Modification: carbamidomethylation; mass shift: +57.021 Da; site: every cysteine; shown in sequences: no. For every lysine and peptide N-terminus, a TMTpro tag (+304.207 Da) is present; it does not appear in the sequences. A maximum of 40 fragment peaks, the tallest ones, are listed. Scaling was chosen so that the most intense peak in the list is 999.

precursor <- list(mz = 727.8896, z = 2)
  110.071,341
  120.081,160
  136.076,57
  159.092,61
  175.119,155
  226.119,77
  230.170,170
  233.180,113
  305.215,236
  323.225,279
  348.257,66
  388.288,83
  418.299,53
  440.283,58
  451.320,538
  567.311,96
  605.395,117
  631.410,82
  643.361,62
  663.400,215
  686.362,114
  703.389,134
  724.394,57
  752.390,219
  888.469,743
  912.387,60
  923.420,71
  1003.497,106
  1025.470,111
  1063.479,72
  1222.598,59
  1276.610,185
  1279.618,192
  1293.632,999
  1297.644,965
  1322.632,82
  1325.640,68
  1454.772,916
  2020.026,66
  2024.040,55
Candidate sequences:
* FDGQPLGNFR (confidence 90%)
Modifications: only the fixed ones
Calculated mass: 1453.7639 Da
Precursor error: +0.5 ppm
Share of listed intensity explained: 35%
Backbone bonds with an ion: 4 of 9
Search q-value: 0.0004
Protein: Delayed-rectifier potassium channel regulatory subunit KCNS2 (Kcns2, Q9ER26)
Organism: Rattus norvegicus
Order taken from the database: G3-Q4, P5-F9
Interpreted peaks:
  110.071,341 "?"
  120.081,160 "imm F"
  136.076,57 "?"
  159.092,61 "?"
  175.119,155 "y1"
  226.119,77 "?"
  230.170,170 "?"
  233.180,113 "?"
  305.215,236 "whole tag"
  323.225,279 "?"
  348.257,66 "?"
  388.288,83 "?"
  418.299,53 "?"
  440.283,58 "?"
  451.320,538 "?"
  567.311,96 "b2"
  605.395,117 "?"
  631.410,82 "?"
  643.361,62 "?"
  663.400,215 "?"
  686.362,114 "y6-NH3"
  703.389,134 "y6"
  724.394,57 "a4"
  752.390,219 "b4"
  888.469,743 "y8"
  912.387,60 "?"
  923.420,71 "?"
  1003.497,106 "y9"
  1025.470,111 "?"
  1063.479,72 "?"
  1222.598,59 "?"
  1276.610,185 "?"
  1279.618,192 "?"
  1293.632,999 "?"
  1297.644,965 "?"
  1322.632,82 "?"
  1325.640,68 "?"
  1454.772,916 "precursor"
  2020.026,66 "?"
  2024.040,55 "?"

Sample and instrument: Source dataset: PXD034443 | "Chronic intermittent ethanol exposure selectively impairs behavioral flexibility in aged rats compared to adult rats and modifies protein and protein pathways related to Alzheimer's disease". Source species: Rattus norvegicus. Recorded for this sample: material: hippocampus; time: aged (70 weeks old at start); tmt mix: ethanol gavage and water gavage rats; fraction: 6. Protease for the digest: trypsin. Instrument = Q Exactive HF.